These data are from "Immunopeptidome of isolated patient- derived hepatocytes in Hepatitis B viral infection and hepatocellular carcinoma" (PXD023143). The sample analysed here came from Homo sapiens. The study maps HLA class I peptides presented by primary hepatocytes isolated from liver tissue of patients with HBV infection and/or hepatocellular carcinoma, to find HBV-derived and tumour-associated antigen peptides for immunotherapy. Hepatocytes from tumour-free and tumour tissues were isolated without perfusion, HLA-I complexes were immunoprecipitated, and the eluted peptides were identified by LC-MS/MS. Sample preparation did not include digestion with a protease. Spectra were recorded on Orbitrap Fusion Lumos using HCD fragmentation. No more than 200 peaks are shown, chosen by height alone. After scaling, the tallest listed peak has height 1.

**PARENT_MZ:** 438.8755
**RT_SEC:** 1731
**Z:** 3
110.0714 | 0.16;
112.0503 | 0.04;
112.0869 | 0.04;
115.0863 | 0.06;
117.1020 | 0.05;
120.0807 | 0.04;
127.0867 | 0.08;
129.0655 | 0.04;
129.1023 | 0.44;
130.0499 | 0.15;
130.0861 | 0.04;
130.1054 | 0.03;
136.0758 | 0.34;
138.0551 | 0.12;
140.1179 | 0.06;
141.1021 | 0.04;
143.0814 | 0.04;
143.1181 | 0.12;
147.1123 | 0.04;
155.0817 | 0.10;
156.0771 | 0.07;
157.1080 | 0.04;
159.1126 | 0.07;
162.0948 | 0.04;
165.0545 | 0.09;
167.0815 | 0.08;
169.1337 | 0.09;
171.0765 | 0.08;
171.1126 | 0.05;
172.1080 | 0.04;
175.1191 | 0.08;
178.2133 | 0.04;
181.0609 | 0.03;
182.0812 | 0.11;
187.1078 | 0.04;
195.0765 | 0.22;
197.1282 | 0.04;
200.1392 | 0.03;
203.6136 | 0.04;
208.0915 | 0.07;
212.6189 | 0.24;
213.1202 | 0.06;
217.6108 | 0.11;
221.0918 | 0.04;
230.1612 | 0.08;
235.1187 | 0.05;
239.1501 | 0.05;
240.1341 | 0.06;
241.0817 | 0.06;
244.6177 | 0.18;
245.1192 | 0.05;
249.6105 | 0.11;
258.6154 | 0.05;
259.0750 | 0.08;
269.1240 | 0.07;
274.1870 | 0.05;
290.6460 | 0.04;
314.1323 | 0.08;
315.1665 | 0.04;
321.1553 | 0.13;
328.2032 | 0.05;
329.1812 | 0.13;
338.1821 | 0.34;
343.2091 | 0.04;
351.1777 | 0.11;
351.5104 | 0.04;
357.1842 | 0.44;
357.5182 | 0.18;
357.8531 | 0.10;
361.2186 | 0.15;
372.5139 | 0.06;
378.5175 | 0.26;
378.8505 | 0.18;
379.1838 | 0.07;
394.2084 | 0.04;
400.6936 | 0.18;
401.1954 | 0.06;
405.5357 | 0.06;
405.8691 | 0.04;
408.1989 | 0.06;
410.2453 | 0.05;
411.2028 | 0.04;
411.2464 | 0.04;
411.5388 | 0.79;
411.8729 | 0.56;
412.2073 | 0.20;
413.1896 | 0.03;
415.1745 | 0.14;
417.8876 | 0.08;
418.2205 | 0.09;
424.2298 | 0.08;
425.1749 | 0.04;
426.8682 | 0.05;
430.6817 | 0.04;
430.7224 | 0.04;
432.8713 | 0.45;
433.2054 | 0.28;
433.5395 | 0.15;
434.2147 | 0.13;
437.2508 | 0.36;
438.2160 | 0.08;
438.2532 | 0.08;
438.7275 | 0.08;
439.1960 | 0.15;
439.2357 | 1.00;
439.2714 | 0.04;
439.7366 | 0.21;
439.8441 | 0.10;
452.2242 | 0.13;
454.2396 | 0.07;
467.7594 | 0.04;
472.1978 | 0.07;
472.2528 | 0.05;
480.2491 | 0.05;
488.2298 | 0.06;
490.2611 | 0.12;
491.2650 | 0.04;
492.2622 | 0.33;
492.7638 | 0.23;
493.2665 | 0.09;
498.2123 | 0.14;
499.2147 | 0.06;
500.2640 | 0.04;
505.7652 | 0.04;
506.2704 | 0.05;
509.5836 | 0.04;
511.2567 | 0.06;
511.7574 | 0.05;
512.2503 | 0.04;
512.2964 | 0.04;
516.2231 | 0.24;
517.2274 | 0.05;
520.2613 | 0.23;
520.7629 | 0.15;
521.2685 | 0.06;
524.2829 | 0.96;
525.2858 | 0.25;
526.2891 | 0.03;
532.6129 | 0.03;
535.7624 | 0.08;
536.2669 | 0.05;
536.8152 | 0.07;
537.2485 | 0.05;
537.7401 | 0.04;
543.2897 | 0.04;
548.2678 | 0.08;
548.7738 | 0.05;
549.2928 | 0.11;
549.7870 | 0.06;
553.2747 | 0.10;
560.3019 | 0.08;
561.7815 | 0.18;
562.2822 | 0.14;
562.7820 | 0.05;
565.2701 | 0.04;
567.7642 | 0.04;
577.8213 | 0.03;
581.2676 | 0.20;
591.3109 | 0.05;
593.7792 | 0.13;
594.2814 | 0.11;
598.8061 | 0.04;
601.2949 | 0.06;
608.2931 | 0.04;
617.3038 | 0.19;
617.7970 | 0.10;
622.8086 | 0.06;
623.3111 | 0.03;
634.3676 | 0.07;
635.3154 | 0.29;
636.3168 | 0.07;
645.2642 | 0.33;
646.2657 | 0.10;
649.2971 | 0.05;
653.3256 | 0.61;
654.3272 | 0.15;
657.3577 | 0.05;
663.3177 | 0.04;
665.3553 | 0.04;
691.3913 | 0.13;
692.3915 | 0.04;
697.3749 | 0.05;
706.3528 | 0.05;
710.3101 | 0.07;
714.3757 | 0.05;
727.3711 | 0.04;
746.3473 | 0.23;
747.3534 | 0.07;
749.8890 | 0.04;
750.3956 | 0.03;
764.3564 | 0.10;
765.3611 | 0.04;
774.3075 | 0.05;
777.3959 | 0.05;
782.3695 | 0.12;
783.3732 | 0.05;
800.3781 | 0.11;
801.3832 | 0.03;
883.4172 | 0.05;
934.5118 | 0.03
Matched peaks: y1 +Y (182.0812); y2 +R (338.1821); y3 +V (437.2508); y4 +S (524.2829); y5 +E (653.3256); y6 +E (782.3695); y7 +T (883.4172); y8(2+) +R (520.2613); y9(2+) +M[Oxidation] (593.7792); y2-NH3 (321.1553); y4-H2O (506.2704); y5-H2O (635.3154); y6-H2O (764.3564); y8-H2O(2+) (511.2567); y9-CH4SO(2+) (561.7815); b2-NH3 (259.0750); b3-NH3 (415.1745); b3-NH3(2+) (208.0915); b4-NH3 (516.2231); b4-NH3(2+) (258.6154); b5-NH3 (645.2642); b6-NH3 (774.3075); b7-H2O(2+) (430.6817); p-H2O(3+) (432.8713); int(SVR) (343.2091); int(ESVR) (472.2528); imm. R-NH3 (112.0869); imm. Y (136.0758); p-H2O(3+) 13C (433.2054); p-H2O(3+) 13C2 (433.5395); y3 13C (438.2532); y8-H2O(2+) 13C (511.7574); b4-NH3 13C (517.2274); y8(2+) 13C (520.7629); y8(2+) 13C2 (521.2685); y4 13C (525.2858); y4 13C2 (526.2891); y9-CH4SO(2+) 13C (562.2822); y9-CH4SO(2+) 13C2 (562.7820); y9(2+) 13C (594.2814); y5-H2O 13C (636.3168); b5-NH3 13C (646.2657); y5 13C (654.3272); y6-H2O 13C (765.3611); y6 13C (783.3732)
Best candidate: QM[Oxidation]RTEESVRY
Match probability: 99%
Matched intensity: 33%
Backbone bonds with an ion: 9 of 9
Taxon: Homo sapiens
Neutral mass: 1313.605 Da
Order not fixed by the main ion series: none